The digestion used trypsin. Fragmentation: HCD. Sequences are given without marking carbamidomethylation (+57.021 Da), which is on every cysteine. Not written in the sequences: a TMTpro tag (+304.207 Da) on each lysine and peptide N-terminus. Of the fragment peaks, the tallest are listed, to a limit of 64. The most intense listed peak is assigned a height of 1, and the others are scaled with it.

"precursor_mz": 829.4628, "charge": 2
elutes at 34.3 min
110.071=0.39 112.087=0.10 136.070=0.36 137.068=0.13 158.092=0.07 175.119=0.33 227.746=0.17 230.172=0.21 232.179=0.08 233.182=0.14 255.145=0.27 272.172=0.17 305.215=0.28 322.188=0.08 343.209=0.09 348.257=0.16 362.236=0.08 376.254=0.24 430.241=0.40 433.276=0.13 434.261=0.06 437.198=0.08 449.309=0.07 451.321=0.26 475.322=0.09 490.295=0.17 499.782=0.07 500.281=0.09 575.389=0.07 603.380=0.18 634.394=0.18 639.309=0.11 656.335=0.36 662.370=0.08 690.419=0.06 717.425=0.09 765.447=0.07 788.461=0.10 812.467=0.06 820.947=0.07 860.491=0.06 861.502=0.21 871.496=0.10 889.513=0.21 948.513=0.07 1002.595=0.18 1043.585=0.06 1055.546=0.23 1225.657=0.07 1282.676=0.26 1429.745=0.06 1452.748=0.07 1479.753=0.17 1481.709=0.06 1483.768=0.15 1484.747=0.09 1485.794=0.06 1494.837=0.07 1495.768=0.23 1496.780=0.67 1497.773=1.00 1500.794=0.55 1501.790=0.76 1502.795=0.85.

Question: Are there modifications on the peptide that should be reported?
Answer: The answer is no.

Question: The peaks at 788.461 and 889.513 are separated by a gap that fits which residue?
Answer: Observed 101.052, residue mass 101.048, matched to threonine (T).

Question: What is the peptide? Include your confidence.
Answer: AGGIGGATIPESAPR, probability 0.99

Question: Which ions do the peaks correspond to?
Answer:
immonium R-NH3	112.087
y1-NH3	158.092
y1	175.119
y2-NH3	255.145
y2	272.172
cleaved tag	305.215
y3	343.209
a1	348.257
b1	376.254
y4	430.241
b2	433.276
b3	490.295
a4	575.389
b4	603.380
y6-NH3	639.309
y6	656.335
b6	717.425
b7	788.461
precursor-NH3²⁺	820.947
b8-H2O	871.496
b8	889.513
b9	1002.595
y11	1055.546
y13	1225.657
y14	1282.676

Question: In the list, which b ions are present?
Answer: b1, b2, b3, b4, b6, b7, b8 and b9.

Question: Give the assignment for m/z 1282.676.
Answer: What appears at m/z 1282.676 is y14, namely the last 14 residues (GGIGGATIPESAPR), charge 1+.